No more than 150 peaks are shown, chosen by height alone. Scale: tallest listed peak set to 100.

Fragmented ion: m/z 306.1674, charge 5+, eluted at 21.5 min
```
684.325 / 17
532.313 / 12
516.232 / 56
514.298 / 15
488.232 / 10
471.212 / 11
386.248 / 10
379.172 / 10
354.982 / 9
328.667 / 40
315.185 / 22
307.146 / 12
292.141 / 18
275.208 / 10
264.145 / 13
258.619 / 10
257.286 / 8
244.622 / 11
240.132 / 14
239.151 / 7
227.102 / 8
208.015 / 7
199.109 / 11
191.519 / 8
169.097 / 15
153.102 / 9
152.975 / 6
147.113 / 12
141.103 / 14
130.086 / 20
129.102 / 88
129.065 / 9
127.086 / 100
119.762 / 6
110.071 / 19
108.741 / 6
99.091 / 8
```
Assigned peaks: 147.113 [y1] | 275.208 [y2] | 532.313 [y4] | 315.185 [y5(2+)] | 292.141 [b2] | 379.172 [b3] | 516.232 [b4] | 258.619 [b4(2+)] | 684.325 [b6] | 129.102 [y1-18] | 130.086 [y1-17] | 514.298 [y4-18] | 127.086 [a1] | 264.145 [a2] | 141.103 [internal PA-28] | 169.097 [internal PA] | 199.109 [internal TP] | 227.102 [internal PE] | 110.071 [imm H]
Sequences that fit:
1. (cam)-PHSHPALTPEQKK (medium)
2. PH(cam)SHPALTPEQKK (very low)
The fragments leave the site open.

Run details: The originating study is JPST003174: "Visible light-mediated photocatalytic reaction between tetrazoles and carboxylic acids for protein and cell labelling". Experimental condition: material: aldolase protein. Cleaved with trypsin. Tandem mass spectra were obtained by HCD.